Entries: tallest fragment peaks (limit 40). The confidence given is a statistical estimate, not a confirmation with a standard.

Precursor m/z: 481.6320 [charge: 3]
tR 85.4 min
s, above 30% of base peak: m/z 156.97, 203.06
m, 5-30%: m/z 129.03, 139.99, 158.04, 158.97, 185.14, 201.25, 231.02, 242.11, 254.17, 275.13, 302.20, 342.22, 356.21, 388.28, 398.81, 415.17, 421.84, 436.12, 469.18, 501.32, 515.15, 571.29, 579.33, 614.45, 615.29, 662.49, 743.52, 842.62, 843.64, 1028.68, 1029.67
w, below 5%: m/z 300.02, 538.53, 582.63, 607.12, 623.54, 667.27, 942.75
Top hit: TEALSVVELLLKK
Match probability: 99%
Formula: C66H119N15O20 | Theoretical neutral mass: 1441.8756 Da | Share of listed intensity explained: 47% | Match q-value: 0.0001 | Source protein: Proteasome adapter and scaffold protein ECM29 (Ecpas, Q6PDI5) | Protein's organism: Mus musculus | Order not shown by the fragments: T1-E2, S5-V6
Assignments:
275.13 y2+
388.28 y3+
501.32 y4+
614.45 y5+
743.52 y6+
842.62 y7+
421.84 y7++
1028.68 y9+
515.15 y9++
571.29 y10++
607.12 y11++
231.02 b2+
302.20 b3+
415.17 b4+
129.03 y1-H2O+
662.49 y12-H2O++
203.06 a2+
615.29 y5+ M+1
843.64 y7+ M+1

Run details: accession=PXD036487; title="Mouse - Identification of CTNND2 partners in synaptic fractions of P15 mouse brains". Taxon: Mus musculus. Conditions of this sample: strain: Swiss; material: brain synaptic membrane fraction; time: postnatal day 15. Digestion protease: trypsin. Instrument: Orbitrap Fusion (fragmentation by HCD). Expect fragment mass errors of up to 0.5 m/z.